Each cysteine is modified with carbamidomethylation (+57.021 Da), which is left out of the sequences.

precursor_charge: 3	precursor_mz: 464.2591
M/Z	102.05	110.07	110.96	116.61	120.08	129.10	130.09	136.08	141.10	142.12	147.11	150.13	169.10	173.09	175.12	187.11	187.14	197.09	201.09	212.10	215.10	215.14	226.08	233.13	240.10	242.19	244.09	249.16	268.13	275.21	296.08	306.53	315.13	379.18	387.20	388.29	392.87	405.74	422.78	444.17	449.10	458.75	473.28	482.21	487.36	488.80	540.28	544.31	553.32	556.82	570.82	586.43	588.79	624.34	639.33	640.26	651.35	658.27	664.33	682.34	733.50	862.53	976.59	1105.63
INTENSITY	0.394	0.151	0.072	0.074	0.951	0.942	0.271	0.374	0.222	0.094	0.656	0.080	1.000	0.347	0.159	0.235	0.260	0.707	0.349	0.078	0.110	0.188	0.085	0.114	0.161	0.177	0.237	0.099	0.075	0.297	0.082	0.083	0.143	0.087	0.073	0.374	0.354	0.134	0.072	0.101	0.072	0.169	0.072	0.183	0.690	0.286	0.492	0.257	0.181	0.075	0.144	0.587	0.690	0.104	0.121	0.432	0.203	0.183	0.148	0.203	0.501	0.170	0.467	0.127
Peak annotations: 120.08 is F immonium; 129.10 is y1-H2O; 197.09 is b2-H2O; 487.36 is y4; 147.11 is y1; 586.43 is y5; 733.50 is y6; 976.59 is y8; 640.26 is b6-H2O; 102.05 is E immonium; 388.29 is y3; 201.09 is int AE; 173.09 is int TA; 275.21 is y2; 488.80 is y8^2; 130.09 is y1-NH3; 544.31 is y9-H2O^2; 244.09 is int EN; 187.11 is a2; 658.27 is b6; 553.32 is y9^2; 242.19 is int LK; 862.53 is y7; 315.13 is int AEN; 1105.63 is y9; 215.10 is b2; 444.17 is int AENE; 268.13 is b3-H2O
Leading candidate: (+42.01)-ATAENEFVVLKK (confidence 99%)
Mods: acetylation on the N-terminus | Chemical formula: C63H103N15O20 | Calculated mass: 1389.7504 Da | Source protein: Keratin, type II cuticular Hb5 (KRT85, P78386)

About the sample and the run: Organism(s): Homo sapiens. Proteins were cut into peptides with trypsin. Dissociation method: HCD.